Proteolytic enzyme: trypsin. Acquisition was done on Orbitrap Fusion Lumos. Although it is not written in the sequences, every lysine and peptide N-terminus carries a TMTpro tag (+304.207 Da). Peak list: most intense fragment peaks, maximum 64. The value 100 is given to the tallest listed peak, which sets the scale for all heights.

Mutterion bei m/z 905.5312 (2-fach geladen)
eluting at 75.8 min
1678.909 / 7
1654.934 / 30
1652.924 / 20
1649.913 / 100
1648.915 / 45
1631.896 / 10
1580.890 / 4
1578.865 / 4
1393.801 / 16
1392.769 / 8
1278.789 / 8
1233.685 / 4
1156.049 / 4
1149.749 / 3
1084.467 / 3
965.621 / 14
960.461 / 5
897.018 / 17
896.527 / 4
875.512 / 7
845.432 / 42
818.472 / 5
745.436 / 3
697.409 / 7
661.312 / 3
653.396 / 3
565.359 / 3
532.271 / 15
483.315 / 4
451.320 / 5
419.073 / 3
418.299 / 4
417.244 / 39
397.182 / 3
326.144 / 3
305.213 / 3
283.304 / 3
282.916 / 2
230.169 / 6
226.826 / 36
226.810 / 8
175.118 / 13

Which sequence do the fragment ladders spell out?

In neutral form, the 2+ precursor at m/z 905.5312 has a mass of 1809.048 Da.

The y-ion series, read from the C-terminus, with a start of 19.018 (water plus a proton):
y1 175.118: +156.100 = R
y3 417.244: +242.126 = a gap that fits E + L/I (order open)
y4 532.271: +115.027 = D
y5 661.312: +129.041 = E
y7 845.432: +184.120 = a gap that fits A + L/I (order open)
y8 960.461: +115.029 = D
y9 1392.769: +432.308 = K(+304.21)
Gap from the last y ion to MH+: 417.29 = L/I with the terminal +304.21

The b ladder begins at 1.007 (a proton) and is read from the N-terminus:
b1 418.299: +417.292 = L/I with the terminal +304.21
b3 965.621: +547.322 = a gap that fits D + K(+304.21) (order open)
b5 1149.749: +184.128 = a gap that fits A + L/I (order open)
b6 1278.789: +129.040 = E
b7 1393.801: +115.012 = D
Difference between MH+ less water and the last b ion: 398.24 = a stretch of undetermined residues

What the steps support is LKD<gap 184.128>ED<gap 242.126>R; they leave the rest open. L is written for L/I.

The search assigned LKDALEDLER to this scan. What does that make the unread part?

184.128 = AL (calculated 184.121)
242.126 = LE (calculated 242.127)
Total: 1809.049 Da calculated, 1809.048 Da from the precursor.

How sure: 99%
Explained peaks: y7 (845.432) | y3 (417.244) | parent-17^2 (897.018) | b7 (1393.801) | y4 (532.271) | b3 (965.621) | y1 (175.118) | y9 (1392.769) | b6 (1278.789) | b7^2 (697.409) | y8 (960.461) | b9^2 (818.472) | b1 (418.299) | parent-18^2 (896.527) | cleaved tag (305.213) | b8-17^2 (745.436) | y5 (661.312) | b5 (1149.749)